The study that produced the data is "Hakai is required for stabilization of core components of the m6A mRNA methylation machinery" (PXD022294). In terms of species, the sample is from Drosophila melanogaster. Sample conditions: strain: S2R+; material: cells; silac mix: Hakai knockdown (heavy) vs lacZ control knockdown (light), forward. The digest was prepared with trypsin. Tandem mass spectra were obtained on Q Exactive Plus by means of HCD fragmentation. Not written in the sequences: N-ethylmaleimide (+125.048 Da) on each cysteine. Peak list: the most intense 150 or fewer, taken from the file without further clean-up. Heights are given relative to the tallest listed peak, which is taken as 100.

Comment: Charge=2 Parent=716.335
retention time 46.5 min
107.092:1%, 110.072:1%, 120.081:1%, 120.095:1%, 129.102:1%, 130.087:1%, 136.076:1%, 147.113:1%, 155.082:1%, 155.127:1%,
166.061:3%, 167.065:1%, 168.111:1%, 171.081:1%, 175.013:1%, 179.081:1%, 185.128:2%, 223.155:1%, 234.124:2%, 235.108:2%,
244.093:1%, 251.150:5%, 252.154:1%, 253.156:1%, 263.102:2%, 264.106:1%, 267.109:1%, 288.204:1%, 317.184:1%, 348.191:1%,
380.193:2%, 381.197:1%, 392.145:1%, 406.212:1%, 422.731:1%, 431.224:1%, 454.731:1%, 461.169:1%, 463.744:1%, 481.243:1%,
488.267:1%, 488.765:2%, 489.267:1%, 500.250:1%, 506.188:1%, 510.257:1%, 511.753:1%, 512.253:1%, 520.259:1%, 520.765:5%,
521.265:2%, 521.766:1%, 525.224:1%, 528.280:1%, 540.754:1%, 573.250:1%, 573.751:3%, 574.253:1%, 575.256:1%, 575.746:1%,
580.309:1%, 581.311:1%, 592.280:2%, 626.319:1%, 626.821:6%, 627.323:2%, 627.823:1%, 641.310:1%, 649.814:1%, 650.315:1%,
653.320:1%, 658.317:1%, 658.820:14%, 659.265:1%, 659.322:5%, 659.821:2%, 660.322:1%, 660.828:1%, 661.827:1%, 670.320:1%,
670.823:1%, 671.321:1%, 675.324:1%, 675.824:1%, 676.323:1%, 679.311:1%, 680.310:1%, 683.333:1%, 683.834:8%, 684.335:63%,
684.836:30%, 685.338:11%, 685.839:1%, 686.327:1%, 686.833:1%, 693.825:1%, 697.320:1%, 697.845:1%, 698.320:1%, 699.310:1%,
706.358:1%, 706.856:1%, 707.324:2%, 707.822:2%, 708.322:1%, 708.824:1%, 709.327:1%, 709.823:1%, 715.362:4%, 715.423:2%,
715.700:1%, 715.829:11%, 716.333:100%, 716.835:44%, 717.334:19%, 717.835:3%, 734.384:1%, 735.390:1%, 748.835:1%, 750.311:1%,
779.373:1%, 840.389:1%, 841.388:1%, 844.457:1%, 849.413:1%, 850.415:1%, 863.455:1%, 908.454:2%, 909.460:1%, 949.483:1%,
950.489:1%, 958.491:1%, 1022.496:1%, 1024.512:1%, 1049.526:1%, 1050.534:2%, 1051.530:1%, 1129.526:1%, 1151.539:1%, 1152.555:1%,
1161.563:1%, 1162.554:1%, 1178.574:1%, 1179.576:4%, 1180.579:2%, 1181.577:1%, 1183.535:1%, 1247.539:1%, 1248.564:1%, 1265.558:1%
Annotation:
m/z 185.128: y1 +R(+10.01)
m/z 348.191: y2 +Y
m/z 592.280: y4 +PM(+15.99)
m/z 463.744: y7++ +PAR(+10.01)
m/z 520.765: y8++ +N
m/z 658.820: y10++ +FE
m/z 263.102: b2 +DF
m/z 392.145: b3 +E
m/z 506.188: b4 +N
m/z 840.389: b7 +PAR(+10.01)
m/z 1247.539: b10 +PM(+15.99)Y
m/z 528.280: y4-CH4SO
m/z 488.765: y8-CH4SO++
m/z 626.821: y10-CH4SO++
m/z 649.814: y10-H2O++
m/z 1183.535: b10-CH4SO
m/z 235.108: a2
m/z 684.335: p-CH4SO++
m/z 707.324: p-H2O++
m/z 716.333: p++
m/z 120.081: Imm-F
m/z 136.076: Imm-Y
m/z 264.106: b2 13C
m/z 489.267: y8-CH4SO++ 13C
m/z 521.265: y8++ 13C
m/z 521.766: y8++ 13C2
m/z 627.323: y10-CH4SO++ 13C
m/z 627.823: y10-CH4SO++ 13C2
m/z 650.315: y10-H2O++ 13C
m/z 659.322: y10++ 13C
m/z 659.821: y10++ 13C2
m/z 660.322: y10++ 13C3
m/z 684.836: p-CH4SO++ 13C
m/z 685.338: p-CH4SO++ 13C2
m/z 685.839: p-CH4SO++ 13C3
m/z 707.822: p-H2O++ 13C
m/z 708.322: p-H2O++ 13C2
m/z 708.824: p-H2O++ 13C3
m/z 716.835: p++ 13C
m/z 717.334: p++ 13C2
m/z 717.835: p++ 13C3
m/z 841.388: b7 13C
Leading candidate: DFENPAR(+10.01)PM(+15.99)YR(+10.01)
Confidence: 99%
Not ruled out: -
Modifications: a heavy SILAC label on R7, oxidation on M9 and a heavy SILAC label on R11
Calculated monoisotopic mass: 1430.6516 Da
Source protein: Protein ROP (Rop, Q07327)
Protein positions: 101-111
Protein's organism: Drosophila melanogaster